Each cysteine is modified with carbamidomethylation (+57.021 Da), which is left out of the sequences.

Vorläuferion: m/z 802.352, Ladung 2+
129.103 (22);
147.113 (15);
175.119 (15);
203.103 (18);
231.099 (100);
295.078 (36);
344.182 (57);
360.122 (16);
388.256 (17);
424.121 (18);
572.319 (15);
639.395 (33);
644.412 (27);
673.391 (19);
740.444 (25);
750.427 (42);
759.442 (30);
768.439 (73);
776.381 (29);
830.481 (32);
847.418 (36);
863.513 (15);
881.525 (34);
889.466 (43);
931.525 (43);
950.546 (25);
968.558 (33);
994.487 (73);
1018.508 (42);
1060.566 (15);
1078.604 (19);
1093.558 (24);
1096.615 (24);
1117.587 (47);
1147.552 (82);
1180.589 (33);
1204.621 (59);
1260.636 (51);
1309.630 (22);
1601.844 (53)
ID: M[Oxidation]M[Oxidation]ESVFASLDDAQK - 99%
Chemical formula: C66H106N16O26S2
Bonds covered: 7 of 13
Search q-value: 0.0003
Neutral mass: 1602.689 Da
Ions assigned: 129.103 y1-H2O, 147.113 y1, 295.078 b2, 360.122 b3-CH4SO, 424.121 b3, 776.381 y7, 847.418 y8, 994.487 y9, 1093.558 y10, 1180.589 y11, 1309.630 y12

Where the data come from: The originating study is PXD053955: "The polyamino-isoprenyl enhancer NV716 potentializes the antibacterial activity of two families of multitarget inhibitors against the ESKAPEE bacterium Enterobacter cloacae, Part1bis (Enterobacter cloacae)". The specimen is from Enterobacter cloacae. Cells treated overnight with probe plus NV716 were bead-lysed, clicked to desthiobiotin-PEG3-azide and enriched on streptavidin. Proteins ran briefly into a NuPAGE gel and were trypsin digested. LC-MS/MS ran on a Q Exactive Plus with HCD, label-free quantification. Sample conditions: strain: ATCC 23355; material: cell lysate; extract: streptavidin enrichment of click-labelled proteins. The proteins had been digested by trypsin. Spectra from Q Exactive Plus. Charge deconvolution was applied to those fragments whose charge was readable.